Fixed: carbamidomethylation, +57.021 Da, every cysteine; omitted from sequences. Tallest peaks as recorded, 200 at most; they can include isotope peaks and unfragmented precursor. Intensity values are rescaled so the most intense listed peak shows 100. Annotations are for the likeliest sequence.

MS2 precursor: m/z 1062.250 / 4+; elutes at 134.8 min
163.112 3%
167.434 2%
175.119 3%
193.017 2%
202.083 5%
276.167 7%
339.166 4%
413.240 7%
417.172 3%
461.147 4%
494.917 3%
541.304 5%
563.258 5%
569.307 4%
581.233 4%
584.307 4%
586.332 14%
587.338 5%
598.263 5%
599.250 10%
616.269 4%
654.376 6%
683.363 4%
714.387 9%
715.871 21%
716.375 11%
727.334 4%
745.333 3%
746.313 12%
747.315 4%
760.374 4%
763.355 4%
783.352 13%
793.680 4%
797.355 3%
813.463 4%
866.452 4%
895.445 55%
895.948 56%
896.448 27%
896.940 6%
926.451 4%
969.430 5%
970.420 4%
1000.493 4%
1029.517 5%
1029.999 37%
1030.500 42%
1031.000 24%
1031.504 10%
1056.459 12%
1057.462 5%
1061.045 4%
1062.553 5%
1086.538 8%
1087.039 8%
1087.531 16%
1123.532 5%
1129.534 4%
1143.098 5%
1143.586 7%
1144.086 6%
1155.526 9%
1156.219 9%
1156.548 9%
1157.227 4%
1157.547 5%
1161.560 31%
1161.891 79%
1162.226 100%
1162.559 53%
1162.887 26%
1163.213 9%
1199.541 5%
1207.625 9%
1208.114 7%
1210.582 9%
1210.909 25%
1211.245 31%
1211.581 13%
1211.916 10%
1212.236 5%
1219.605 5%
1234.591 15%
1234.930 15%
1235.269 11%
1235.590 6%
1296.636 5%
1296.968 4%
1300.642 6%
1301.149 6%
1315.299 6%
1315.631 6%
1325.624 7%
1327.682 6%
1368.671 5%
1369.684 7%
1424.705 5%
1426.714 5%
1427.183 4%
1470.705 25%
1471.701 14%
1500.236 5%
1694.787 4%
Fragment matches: y30+++ iso2 at 1162.226 | y30+++ iso1 at 1161.891 | y16++ iso1 at 895.948 | y16++ at 895.445 | y30+++ iso3 at 1162.559 | y19++ iso1 at 1030.500 | y19++ at 1029.999 | y31+++ iso2 at 1211.245 | y30+++ at 1161.560 | y16++ iso2 at 896.448 | y31+++ iso1 at 1210.909 | y19++ iso2 at 1031.000 | y13++ at 715.871 | y20++ iso2 at 1087.531 | y31+++ iso3 at 1211.581 | b8-NH3 at 746.313 | y13++ iso1 at 716.375 | y19++ iso3 at 1031.504 | b7-NH3 at 599.250 | y31+++ at 1210.582 | y20++ iso1 at 1087.039 | y20++ at 1086.538 | y2 at 276.167 | b2 at 202.083 | y24++ at 1368.671 | b7-H2O at 598.263 | int(PQCVFD) at 747.315 | b7 at 616.269 | b8-H2O at 745.333 | b5 at 417.172 | y1 at 175.119
Peptide call: SNTGGQAFPQCVFDHWQILPGDPFDNSSRPSQVVAETR isolated at M+1 (60%); SNTGGQAFPQCVFDHWQ[+0.9840]ILPGDPFDNSSRPSQVVAETR (25%); other (15%)
From protein: Elongation factor 2 (EEF2, P13639)

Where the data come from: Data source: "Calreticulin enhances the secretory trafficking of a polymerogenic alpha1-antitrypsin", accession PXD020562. The sample comes from Homo sapiens. Experimental condition: strain: Huh7.5; material: hepatoma cells; treatment: transfected with eYFP-ATZ; extract: GFP-Trap pull-down of eYFP-ATZ. The digestion used trypsin. The fragmentation method was HCD.